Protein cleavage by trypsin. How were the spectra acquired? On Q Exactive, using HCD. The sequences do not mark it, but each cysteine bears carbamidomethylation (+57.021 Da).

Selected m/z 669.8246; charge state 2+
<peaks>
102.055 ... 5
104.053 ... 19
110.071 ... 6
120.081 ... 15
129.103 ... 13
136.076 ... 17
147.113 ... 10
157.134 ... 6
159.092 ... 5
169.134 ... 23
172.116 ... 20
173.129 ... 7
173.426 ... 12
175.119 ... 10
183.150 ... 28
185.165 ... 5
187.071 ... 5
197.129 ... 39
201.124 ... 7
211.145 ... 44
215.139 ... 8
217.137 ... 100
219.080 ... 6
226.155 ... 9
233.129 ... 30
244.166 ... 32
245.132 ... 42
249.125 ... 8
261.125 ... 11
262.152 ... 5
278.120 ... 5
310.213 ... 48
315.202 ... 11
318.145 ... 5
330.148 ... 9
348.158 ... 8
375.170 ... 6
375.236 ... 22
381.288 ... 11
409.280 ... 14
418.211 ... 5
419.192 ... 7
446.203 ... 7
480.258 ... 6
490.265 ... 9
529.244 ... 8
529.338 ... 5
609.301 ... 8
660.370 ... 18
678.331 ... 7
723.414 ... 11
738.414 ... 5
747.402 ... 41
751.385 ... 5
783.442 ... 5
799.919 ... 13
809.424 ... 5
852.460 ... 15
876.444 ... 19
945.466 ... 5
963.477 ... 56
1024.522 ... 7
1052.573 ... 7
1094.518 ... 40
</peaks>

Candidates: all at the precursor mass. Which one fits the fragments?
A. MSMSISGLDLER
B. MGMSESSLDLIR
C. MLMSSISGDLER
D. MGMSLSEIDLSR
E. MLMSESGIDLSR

E, i.e. MLMSESGIDLSR. Series b and y, matched ions: 2 for A, 1 for B, 5 for C, 4 for D and 10 for E.

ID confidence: near certain
Annotated peaks: 102.055 is imm. E, 104.053 is imm. M, 175.119 is y1, 217.137 is a2, 245.132 is b2, 262.152 is y2, 375.236 is y3, 490.265 is y4, 660.370 is y6, 747.402 is y7, 876.444 is y8, 945.466 is y9-18, 963.477 is y9, 1094.518 is y10